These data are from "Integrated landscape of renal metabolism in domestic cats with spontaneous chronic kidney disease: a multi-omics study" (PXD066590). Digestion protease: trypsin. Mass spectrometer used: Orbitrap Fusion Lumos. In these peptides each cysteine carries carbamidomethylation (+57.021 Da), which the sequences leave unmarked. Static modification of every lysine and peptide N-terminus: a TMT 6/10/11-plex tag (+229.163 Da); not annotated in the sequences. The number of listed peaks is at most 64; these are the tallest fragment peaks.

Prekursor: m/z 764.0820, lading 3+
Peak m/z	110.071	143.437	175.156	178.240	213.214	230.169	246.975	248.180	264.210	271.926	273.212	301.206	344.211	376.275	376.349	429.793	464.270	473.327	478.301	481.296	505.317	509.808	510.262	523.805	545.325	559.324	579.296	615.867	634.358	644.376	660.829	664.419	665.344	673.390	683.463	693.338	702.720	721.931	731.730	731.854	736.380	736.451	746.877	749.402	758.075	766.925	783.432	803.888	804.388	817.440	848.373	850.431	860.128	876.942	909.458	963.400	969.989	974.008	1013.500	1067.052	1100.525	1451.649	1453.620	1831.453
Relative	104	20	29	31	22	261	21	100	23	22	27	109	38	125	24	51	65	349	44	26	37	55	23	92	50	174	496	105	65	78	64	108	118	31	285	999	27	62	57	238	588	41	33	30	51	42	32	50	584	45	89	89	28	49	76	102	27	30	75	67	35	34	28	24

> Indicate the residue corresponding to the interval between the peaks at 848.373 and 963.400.
For a gap of 115.027, the match is aspartate (D), with residue mass 115.027.

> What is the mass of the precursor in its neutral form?
Using (m/z − 1.00728) × 3, the mass is 2289.224 Da.

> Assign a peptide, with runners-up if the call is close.
NSCAADDKATDPLPK, probability 99%

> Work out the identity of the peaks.
- 230.169: tag ion
- 344.211: b1
- 376.275: y1
- 473.327: y2
- 660.829: b8^2+
- 664.419: y8^2+
- 683.463: y4
- 721.931: y9^2+
- 746.877: b10^2+
- 758.075: precursor-H2O^3+
- 804.388: b11^2+
- 848.373: b6
- 909.458: b13^2+
- 963.400: b7
- 974.008: y14^2+

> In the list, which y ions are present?
y1, y2, y4, y8, y9 and y14.